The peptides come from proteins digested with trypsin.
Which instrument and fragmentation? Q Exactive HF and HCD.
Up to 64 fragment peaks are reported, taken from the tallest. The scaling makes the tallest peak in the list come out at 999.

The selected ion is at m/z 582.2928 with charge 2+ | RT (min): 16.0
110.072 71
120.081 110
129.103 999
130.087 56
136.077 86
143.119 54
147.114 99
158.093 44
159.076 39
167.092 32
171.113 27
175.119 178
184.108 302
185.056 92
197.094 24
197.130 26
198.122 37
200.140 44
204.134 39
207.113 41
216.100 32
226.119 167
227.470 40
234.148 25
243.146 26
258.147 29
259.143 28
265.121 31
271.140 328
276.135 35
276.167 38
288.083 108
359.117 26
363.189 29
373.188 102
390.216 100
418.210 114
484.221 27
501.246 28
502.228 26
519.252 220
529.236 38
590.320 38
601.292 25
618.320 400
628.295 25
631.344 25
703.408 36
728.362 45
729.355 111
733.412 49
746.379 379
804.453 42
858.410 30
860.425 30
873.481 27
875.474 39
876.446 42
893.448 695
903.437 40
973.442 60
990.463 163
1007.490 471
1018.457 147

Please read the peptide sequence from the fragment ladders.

At charge 2+, a precursor m/z of 582.2928 gives a neutral mass of 1162.571 Da.

Here is the y series, read from the C-terminus and starting from water plus a proton (19.018):
y1 175.119: +156.101 = R
y2 276.167: +101.048 = T
y4 519.252: +243.085 = tentatively D + Q, or E + N, or G + W, order unknown
y5 618.320: +99.068 = V
y6 746.379: +128.059 = Q
y7 893.448: +147.069 = F
y8 1007.490: +114.042 = N
MH+ exceeds the last y ion by 156.09, corresponding to V with the terminal +57.02

b ladder from the N-terminus, baseline proton = 1.007:
b2 271.140: +270.133 = tentatively N + R, order unknown
b3 418.210: +147.070 = F

So far the sequence reads [Carbamidomethyl]-VNFQV<243.085>TR, with masses in place of the unread parts.

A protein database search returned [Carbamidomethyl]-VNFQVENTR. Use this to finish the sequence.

243.085 = EN (calculated 243.086)
Calculated mass 1162.573 Da; observed 1162.571 Da.

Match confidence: highly likely
Assignments: Imm-F = 120.081; a1 = 129.103; y1-NH3 = 158.093; y1 = 175.119; internal NT = 216.100; a2 = 243.146; y2-NH3 = 259.143; b2 = 271.140; internal FQ = 276.135; y2 = 276.167; y3-NH3 = 373.188; b3 = 418.210; y4-H2O = 501.246; y4-NH3 = 502.228; y4 = 519.252; b4-NH3 = 529.236; y5-NH3 = 601.292; y5 = 618.320; y6-H2O = 728.362; y6-NH3 = 729.355; y6 = 746.379; y7 = 893.448; y8-NH3 = 990.463; y8 = 1007.490